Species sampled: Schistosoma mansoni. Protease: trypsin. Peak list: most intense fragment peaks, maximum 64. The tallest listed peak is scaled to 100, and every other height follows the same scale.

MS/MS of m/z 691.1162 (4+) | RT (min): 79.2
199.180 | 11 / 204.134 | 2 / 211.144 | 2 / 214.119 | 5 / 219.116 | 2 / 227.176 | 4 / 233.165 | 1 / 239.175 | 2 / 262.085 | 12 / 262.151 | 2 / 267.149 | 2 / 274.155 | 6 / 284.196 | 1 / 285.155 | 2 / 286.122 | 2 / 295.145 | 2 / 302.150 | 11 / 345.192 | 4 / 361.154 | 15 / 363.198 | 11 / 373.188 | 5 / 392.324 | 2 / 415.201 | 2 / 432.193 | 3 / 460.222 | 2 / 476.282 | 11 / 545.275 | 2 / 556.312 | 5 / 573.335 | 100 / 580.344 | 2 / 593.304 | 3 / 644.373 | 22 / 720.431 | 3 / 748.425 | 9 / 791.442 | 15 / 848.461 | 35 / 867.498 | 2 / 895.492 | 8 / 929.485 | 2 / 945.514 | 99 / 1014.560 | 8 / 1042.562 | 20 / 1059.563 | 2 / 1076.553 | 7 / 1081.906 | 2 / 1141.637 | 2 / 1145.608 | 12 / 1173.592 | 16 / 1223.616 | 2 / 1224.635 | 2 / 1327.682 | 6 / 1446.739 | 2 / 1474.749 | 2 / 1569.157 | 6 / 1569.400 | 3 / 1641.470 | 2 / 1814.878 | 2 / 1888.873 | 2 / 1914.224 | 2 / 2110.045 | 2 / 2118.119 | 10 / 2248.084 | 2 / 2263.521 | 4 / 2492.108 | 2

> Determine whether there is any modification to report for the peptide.
Yes, list oxidation on M5.

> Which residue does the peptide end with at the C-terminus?
Arginine, i.e. R.

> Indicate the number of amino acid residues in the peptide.
Peptide length = 24 residues.

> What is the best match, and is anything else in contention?
LAVNM(+15.99)VPFPRLHFFMPGFAPLTSR
Match confidence: very strong

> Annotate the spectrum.
| m/z | ion |
|---|---|
| 211.144 | int PL |
| 214.119 | int VN |
| 262.085 | int NM(+15.99) |
| 262.151 | y2 |
| 267.149 | int FF-CO |
| 284.196 | b3 |
| 285.155 | int AVN |
| 286.122 | int MPG |
| 295.145 | int FF |
| 302.150 | int PGF |
| 345.192 | y3-H2O |
| 361.154 | int VNM(+15.99) |
| 363.198 | y3 |
| 373.188 | int PGFA |
| 432.193 | int AVNM(+15.99) |
| 460.222 | int VNM(+15.99)V |
| 476.282 | y4 |
| 545.275 | b5 |
| 556.312 | y5-NH3 |
| 573.335 | y5 |
| 580.344 | b6-CH4SO |
| 644.373 | y6 |
| 748.425 | int PFPRLH |
| 791.442 | y7 |
| 848.461 | y8 |
| 945.514 | y9 |
| 1076.553 | y10 |
| 1173.592 | y20-H2O++ |
| 1223.616 | y11 |